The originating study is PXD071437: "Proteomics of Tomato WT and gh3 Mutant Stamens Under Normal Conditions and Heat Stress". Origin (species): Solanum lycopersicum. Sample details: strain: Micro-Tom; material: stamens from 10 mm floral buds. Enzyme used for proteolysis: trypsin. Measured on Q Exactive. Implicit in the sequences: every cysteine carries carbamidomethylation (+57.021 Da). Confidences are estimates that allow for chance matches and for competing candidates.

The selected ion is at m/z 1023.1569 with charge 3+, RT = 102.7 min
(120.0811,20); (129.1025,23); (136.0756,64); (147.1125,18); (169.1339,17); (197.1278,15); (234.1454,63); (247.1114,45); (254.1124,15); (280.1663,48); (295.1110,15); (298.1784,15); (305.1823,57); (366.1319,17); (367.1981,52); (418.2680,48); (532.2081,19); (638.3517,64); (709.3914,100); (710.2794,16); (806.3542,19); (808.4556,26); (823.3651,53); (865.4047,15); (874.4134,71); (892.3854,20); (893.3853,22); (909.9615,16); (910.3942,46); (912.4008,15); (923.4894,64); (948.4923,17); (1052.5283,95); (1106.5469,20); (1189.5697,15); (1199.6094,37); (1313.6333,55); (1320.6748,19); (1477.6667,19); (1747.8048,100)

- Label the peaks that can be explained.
  * 709.39 = y7
* 1747.80 = y16
* 1052.53 = y10
* 874.41 = y16++
* 638.35 = y6
* 136.08 = Y immonium
* 923.49 = y9
* 234.15 = y2
* 305.18 = y3
* 1313.63 = y12
* 823.37 = b7
* 418.27 = y4
* 280.17 = int. PVT-H2O
* 910.39 = b8
* 1199.61 = y11
* 808.46 = y8
* 129.10 = y1-H2O
* 893.39 = b8-NH3
* 120.08 = F immonium
* 892.39 = b8-H2O
* 1477.67 = y27++
* 1320.67 = b12
* 806.35 = b7-NH3
* 147.11 = y1
* 169.13 = int. PV-CO
* 366.13 = int. SDY
* 1189.57 = b11-H2O
* 298.18 = int. PVT
* 865.40 = y16-H2O++
* 295.11 = int. YM
* 197.13 = int. PV

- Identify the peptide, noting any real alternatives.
  ISDYMNVSPVTLPSSYNFEDVAGYIASK
Confidence in the match: firm, 99%
Next best: nothing close

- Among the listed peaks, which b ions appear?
  b7, b8 and b12.

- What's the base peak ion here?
  The peak at m/z 709.3914 belongs to y7, i.e. the last 7 residues (AGYIASK), charge 1+.